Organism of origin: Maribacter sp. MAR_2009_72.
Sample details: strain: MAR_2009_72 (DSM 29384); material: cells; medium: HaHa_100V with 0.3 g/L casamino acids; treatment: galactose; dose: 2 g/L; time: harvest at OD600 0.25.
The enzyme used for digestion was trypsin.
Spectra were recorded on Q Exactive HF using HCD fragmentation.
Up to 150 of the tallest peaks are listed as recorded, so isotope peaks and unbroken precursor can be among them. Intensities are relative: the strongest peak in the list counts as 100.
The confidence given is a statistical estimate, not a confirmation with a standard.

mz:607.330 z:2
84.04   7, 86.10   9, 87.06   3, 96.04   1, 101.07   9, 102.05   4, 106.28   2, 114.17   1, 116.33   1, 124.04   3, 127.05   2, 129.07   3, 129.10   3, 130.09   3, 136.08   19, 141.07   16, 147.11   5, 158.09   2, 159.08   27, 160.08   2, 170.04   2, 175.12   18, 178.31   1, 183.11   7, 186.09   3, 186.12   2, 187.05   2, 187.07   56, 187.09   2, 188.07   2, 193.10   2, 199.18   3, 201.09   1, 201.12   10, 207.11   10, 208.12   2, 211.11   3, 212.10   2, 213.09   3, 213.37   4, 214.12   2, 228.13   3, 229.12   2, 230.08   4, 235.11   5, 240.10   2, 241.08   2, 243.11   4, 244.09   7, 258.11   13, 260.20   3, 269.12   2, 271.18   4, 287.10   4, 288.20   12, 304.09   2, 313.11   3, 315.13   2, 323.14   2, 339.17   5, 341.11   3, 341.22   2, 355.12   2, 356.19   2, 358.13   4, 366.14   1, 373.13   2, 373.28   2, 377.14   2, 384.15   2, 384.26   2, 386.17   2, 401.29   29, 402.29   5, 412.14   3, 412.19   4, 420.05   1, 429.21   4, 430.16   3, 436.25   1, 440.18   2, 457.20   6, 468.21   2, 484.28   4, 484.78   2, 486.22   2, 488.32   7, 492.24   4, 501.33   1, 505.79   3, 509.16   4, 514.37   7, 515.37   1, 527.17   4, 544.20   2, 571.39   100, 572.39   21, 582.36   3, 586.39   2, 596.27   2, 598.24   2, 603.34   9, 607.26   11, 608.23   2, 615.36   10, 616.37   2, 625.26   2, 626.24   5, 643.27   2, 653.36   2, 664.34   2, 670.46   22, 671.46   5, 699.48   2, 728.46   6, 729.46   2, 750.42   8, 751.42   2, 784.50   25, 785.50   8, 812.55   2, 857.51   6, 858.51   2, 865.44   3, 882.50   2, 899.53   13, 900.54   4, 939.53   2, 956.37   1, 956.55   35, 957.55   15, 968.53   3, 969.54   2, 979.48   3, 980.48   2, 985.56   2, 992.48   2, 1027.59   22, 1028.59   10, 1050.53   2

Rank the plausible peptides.
GEAGDNVGILLR
Certainty: 99%
Alternative assignments: none close

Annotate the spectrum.
84.04 = immonium E-H2O, 86.10 = immonium L/I, 87.06 = immonium N, 101.07 = internal AG-CO, 102.05 = immonium E, 129.07 = internal AG, 158.09 = y1-NH3, 159.08 = a2, 160.08 = a2 13C, 175.12 = y1, 186.12 = internal NV-CO, 187.07 = b2, 188.07 = b2 13C, 201.09 = internal EA, 214.12 = internal NV, 230.08 = internal DN, 240.10 = b3-H2O, 244.09 = internal AGD, 258.11 = b3, 271.18 = y2-NH3, 287.10 = internal GDN, 288.20 = y2, 315.13 = b4, 358.13 = internal AGDN, 373.13 = internal EAGD, 384.26 = y3-NH3, 386.17 = internal GDNV, 401.29 = y3, 402.29 = y3 13C, 430.16 = b5, 514.37 = y4, 527.17 = b6-NH3, 544.20 = b6, 571.39 = y5, 572.39 = y5 13C, 625.26 = b7-H2O, 626.24 = b7-NH3, 643.27 = b7, 670.46 = y6, 671.46 = y6 13C, 784.50 = y7, 882.50 = y8-NH3, 899.53 = y8, 939.53 = y9-NH3, 956.55 = y9, 957.55 = y9 13C, 1027.59 = y10, 1028.59 = y10 13C
Probably co-isolated: EVQEINQLLK/2 at m/z 607.34, with 147.11 = y1, 229.12 = b2, 260.20 = y2, 373.28 = y3, 486.22 = b4, 728.46 = y6, 857.51 = y7, 985.56 = y8